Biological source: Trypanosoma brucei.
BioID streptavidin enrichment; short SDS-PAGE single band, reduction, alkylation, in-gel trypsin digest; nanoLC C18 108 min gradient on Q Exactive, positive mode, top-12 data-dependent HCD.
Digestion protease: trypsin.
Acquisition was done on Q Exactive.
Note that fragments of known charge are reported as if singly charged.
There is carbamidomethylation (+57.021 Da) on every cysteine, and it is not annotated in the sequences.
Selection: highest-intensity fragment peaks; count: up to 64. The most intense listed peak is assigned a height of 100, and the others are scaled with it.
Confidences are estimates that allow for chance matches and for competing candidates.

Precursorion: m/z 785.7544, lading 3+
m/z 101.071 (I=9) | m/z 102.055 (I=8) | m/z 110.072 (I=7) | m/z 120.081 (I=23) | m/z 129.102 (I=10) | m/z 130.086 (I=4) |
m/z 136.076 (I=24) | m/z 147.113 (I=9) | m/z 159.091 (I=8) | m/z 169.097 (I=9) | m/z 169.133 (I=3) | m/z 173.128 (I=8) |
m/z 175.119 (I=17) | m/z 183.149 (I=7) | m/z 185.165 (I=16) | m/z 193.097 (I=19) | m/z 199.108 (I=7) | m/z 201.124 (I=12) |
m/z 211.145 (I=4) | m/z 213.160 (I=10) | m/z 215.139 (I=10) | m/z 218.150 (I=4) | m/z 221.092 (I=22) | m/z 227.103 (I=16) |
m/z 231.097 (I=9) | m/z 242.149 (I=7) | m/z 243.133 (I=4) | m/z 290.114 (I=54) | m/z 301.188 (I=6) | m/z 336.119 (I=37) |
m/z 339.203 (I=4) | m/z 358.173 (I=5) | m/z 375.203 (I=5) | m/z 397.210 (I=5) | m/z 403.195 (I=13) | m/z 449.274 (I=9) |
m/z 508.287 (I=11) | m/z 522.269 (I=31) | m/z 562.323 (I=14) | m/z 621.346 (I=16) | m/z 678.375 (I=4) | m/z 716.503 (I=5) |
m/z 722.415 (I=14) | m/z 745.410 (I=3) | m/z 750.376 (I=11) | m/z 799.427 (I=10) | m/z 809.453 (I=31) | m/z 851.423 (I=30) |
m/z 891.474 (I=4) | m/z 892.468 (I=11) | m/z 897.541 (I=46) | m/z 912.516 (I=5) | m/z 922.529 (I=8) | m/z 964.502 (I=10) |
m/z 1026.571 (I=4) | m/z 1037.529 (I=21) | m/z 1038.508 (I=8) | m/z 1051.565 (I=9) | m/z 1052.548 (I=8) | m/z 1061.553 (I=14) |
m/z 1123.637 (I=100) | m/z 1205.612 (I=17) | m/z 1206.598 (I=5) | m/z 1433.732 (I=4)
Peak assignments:
175.119  y1
508.287  y4
722.415  y6
809.453  y7
922.529  y8
1051.565  y9
213.160  b2
1037.529  b10
1205.612  b12
1433.732  b14
185.165  a2
397.210  internal-EVPA
102.055  E immonium
110.072  H immonium
120.081  F immonium
Sequence: LVLSDGHSEVPAVELSTLSVFR, probable
PTMs: none | Chemical formula: C105H171N27O34 | Explained intensity: 23% | Bonds covered: 9 of 21 | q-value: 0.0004 | Protein: RecQ mediated genome instability protein 1 OB-fold domain-containing protein (Tb08.26N11.520, Q581X8) | Observed mass: 2354.241 Da | Order taken from the database: L1-V2, L3-V10, P11-A12, T17-L18, S19-F21